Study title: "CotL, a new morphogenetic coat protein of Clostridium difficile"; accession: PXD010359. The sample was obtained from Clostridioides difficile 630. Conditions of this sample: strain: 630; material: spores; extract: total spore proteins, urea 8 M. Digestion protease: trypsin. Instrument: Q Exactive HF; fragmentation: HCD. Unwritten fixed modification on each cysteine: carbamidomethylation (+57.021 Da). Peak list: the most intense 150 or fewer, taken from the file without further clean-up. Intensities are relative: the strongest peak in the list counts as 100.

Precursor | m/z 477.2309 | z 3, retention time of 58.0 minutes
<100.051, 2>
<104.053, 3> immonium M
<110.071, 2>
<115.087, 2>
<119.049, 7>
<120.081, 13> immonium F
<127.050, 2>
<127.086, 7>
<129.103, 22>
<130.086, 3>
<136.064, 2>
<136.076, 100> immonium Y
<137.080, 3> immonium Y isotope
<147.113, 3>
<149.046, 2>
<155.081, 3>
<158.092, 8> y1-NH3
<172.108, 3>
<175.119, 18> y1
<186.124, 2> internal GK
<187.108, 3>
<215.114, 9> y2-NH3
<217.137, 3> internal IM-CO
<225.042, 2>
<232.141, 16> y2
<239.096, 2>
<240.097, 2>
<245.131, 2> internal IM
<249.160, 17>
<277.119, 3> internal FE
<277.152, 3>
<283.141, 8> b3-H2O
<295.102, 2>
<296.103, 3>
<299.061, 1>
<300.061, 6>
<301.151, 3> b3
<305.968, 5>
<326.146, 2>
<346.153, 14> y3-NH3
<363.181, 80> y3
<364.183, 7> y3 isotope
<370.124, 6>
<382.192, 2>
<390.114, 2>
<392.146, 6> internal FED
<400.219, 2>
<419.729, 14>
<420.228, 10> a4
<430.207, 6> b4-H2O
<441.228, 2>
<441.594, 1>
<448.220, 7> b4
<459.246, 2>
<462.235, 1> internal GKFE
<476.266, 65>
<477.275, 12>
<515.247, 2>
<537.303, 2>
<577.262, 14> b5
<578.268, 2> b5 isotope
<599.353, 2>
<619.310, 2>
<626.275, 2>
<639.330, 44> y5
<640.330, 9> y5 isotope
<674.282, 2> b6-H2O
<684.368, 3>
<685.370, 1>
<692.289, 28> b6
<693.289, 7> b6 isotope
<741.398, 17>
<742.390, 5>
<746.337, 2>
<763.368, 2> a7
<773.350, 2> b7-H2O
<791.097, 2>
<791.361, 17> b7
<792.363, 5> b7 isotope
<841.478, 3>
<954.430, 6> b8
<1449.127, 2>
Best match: DGKFEDVYIMGR
Match probability: 0.99
PTMs: none | Formula: C63H96N16O20S | Monoisotopic mass: 1428.6708 Da | Bonds covered: 9 of 11 | Taxon: Clostridioides difficile | Measured neutral mass: 1428.671 Da | Residues whose order the peaks leave open: D1-K3